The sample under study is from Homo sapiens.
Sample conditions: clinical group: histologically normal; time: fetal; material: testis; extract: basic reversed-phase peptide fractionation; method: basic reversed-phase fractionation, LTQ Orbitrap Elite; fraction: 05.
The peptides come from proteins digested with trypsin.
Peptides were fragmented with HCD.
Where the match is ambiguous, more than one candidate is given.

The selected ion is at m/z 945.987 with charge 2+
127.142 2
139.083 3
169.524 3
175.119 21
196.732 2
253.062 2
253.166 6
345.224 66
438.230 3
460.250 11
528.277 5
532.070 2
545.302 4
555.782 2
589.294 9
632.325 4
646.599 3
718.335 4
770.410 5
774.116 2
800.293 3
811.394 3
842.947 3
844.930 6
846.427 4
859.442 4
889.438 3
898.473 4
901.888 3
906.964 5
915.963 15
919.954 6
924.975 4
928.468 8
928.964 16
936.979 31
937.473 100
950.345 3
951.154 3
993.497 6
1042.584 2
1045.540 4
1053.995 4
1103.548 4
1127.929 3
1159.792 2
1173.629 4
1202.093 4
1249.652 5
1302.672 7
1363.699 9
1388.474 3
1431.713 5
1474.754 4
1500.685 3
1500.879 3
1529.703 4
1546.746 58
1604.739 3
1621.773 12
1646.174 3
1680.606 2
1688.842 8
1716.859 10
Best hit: LREENKQFKEEDGLR (firm)
Matched intensity: 72% | Source protein: Vesicle-associated membrane protein-associated protein B/C (VAPB, O95292) | Observed mass: 1889.959 Da | Residues whose order the peaks leave open: G13-L14
Matched peaks:
127.142 2 n/a
139.083 3 n/a
169.524 3 n/a
175.119 21 y1
196.732 2 n/a
253.062 2 n/a
253.166 6 b2-17
345.224 66 y3
438.230 3 n/a
460.250 11 y4
528.277 5 b4
532.070 2 n/a
545.302 4 n/a
555.782 2 n/a
589.294 9 y5
632.325 4 n/a
646.599 3 n/a
718.335 4 y6
770.410 5 b6
774.116 2 n/a
800.293 3 n/a
811.394 3 y13(2+)
842.947 3 n/a
844.930 6 n/a
846.427 4 y7
859.442 4 n/a
889.438 3 y14(2+)
898.473 4 b7
901.888 3 n/a
906.964 5 n/a
915.963 15 n/a
919.954 6 n/a
924.975 4 n/a
928.468 8 n/a
928.964 16 n/a
936.979 31 precursor-18(2+)
937.473 100 precursor-17(2+)
950.345 3 n/a
951.154 3 n/a
993.497 6 y8
1042.584 2 n/a
1045.540 4 b8
1053.995 4 n/a
1103.548 4 y9-18
1127.929 3 n/a
1159.792 2 n/a
1173.629 4 b9
1202.093 4 n/a
1249.652 5 y10
1302.672 7 b10
1363.699 9 y11
1388.474 3 n/a
1431.713 5 b11
1474.754 4 n/a
1500.685 3 n/a
1500.879 3 n/a
1529.703 4 n/a
1546.746 58 b12
1604.739 3 y13-17
1621.773 12 y13
1646.174 3 n/a
1680.606 2 n/a
1688.842 8 n/a
1716.859 10 b14